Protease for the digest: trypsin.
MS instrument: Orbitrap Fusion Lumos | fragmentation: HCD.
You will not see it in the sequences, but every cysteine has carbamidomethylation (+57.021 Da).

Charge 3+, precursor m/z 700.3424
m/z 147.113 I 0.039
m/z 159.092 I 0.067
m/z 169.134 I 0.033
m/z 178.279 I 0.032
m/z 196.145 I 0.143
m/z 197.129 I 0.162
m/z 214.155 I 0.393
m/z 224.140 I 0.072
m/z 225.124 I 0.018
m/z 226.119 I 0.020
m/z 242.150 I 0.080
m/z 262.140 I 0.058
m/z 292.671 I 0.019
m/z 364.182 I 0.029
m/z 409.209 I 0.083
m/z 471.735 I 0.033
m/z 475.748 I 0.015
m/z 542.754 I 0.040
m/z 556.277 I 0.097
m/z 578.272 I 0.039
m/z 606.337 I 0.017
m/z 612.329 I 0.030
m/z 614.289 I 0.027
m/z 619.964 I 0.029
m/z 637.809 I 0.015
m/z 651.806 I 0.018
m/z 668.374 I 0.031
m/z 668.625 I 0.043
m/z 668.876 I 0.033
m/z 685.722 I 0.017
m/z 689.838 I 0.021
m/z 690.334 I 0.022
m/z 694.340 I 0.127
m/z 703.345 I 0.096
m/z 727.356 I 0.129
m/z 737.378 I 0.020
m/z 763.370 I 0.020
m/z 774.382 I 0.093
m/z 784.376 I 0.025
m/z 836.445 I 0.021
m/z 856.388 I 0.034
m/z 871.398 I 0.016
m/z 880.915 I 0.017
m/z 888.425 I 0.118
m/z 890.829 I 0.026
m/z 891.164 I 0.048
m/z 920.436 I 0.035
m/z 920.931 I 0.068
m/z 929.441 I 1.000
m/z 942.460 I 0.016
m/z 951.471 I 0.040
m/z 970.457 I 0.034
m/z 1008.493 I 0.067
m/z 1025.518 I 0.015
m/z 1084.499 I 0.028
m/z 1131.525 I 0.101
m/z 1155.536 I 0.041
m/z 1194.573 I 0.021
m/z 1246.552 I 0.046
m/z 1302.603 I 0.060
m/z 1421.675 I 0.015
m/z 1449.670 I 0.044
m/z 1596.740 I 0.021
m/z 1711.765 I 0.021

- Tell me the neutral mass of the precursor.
  Computed: 2098.005 Da. Method: (m/z − 1.00728) × 3.

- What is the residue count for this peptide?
  17 residues.

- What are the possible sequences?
  QIPQRMVDGWNAFFFDK, 99%

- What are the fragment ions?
  929.441 -> y15++ | 214.155 -> a2 | 727.356 -> PQRMVD internal | 694.340 -> precursor-H2O+++ | 888.425 -> y7 | 1131.525 -> y9 | 556.277 -> y4 | 703.345 -> y5 | 774.382 -> y6 | 409.209 -> y3 | 242.150 -> b2 | 224.140 -> b2-H2O | 920.931 -> y15-NH3++ | 159.092 -> imm(W) | 1008.493 -> b9-NH3 | 262.140 -> y2 | 1246.552 -> y10 | 951.471 -> b8-NH3 | 147.113 -> y1 | 920.436 -> y15-H2O++ | 612.329 -> PQRMV internal | 619.964 -> y15+++ | 690.334 -> b12-NH3++ | 689.838 -> b12-H2O++ | 836.445 -> b7-NH3 | 1194.573 -> b10-NH3 | 226.119 -> PQ internal | 737.378 -> b6-NH3 | 763.370 -> b13-H2O++ | 225.124 -> b2-NH3 | 606.337 -> b5-NH3 | 880.915 -> y14++ | 871.398 -> y7-NH3 | 1025.518 -> b9 | 475.748 -> b8-H2O++